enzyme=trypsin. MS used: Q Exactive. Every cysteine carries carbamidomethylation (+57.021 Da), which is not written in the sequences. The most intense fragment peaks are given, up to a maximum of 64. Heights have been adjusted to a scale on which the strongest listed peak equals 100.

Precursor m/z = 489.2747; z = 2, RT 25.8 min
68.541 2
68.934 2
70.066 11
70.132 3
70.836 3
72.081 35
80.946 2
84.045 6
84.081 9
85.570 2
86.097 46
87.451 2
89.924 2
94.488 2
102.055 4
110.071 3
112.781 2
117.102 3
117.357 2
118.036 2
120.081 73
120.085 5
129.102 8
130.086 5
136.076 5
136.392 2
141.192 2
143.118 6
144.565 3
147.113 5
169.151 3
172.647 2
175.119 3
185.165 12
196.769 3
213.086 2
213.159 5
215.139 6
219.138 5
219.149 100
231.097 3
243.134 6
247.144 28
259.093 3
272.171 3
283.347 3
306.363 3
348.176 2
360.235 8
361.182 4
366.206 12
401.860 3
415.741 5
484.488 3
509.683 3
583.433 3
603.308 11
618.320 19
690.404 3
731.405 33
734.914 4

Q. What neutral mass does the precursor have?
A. Taking the proton mass 1.00728 off the m/z and then multiplying by 2 gives 976.535 Da.

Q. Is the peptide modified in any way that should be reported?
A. Negative.

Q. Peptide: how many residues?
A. It has 8 residues.

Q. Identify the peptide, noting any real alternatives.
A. FVLEEGRK
How sure: 98%

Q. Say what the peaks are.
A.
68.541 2 unknown
68.934 2 unknown
70.066 11 unknown
70.132 3 unknown
70.836 3 unknown
72.081 35 imm. V
80.946 2 unknown
84.045 6 imm. E-H2O
84.081 9 imm. K-NH3
85.570 2 unknown
86.097 46 imm. L/I
87.451 2 unknown
89.924 2 unknown
94.488 2 unknown
102.055 4 imm. E
110.071 3 unknown
112.781 2 unknown
117.102 3 unknown
117.357 2 unknown
118.036 2 unknown
120.081 73 imm. F
120.085 5 unknown
129.102 8 y1-H2O
130.086 5 y1-NH3
136.076 5 unknown
136.392 2 unknown
141.192 2 unknown
143.118 6 unknown
144.565 3 unknown
147.113 5 y1
169.151 3 unknown
172.647 2 unknown
175.119 3 unknown
185.165 12 internal VL-CO
196.769 3 unknown
213.086 2 unknown
213.159 5 internal VL
215.139 6 internal LE-CO
219.138 5 unknown
219.149 100 a2
231.097 3 internal EE-CO
243.134 6 internal LE
247.144 28 b2
259.093 3 internal EE
272.171 3 unknown
283.347 3 unknown
306.363 3 unknown
348.176 2 unknown
360.235 8 unknown
361.182 4 unknown
366.206 12 y6++
401.860 3 unknown
415.741 5 y7++
484.488 3 unknown
509.683 3 unknown
583.433 3 unknown
603.308 11 unknown
618.320 19 b5
690.404 3 unknown
731.405 33 y6
734.914 4 unknown

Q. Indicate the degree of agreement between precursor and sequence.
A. Error +0.7 ppm vs. calculated m/z 489.2744.